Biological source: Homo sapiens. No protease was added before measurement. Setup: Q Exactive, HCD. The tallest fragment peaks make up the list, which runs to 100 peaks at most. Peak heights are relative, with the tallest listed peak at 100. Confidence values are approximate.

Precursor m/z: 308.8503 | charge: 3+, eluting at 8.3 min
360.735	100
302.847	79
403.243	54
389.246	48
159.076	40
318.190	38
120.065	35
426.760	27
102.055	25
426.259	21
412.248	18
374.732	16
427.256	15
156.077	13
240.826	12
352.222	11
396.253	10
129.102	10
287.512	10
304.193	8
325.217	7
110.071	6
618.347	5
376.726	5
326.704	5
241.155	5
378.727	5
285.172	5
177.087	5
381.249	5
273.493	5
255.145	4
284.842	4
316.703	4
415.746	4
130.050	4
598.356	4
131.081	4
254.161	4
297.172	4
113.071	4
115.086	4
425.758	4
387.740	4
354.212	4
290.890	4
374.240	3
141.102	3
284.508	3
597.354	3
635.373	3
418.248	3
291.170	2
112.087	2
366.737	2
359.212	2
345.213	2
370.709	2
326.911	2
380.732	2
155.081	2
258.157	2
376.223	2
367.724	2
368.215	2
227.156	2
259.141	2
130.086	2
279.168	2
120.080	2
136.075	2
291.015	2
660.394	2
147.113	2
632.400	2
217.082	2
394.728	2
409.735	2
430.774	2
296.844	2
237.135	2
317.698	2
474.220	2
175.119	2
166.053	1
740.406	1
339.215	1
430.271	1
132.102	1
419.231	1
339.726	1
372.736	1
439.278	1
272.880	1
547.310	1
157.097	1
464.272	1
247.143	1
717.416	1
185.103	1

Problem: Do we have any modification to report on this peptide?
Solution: None to report.

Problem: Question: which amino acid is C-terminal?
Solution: T, threonine.

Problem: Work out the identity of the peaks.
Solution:
120.065,y1
177.087,y2
378.727,y7 2+
427.256,y8 2+
285.172,y8 3+
241.155,b4 2+
635.373,b6
318.190,b6 2+
374.732,b7 2+
403.243,b8 2+
102.055,y1-H2O
159.076,y2-H2O
418.248,y8-H2O 2+
464.272,b4-NH3
618.347,b6-NH3
394.728,b8-NH3 2+
141.102,a2
302.847,parent-H2O 3+
155.081,int PG
254.161,int PR
112.087,imm R-NH3

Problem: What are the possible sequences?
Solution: APRRPGIGT
Assignment confidence: high
Also possible: none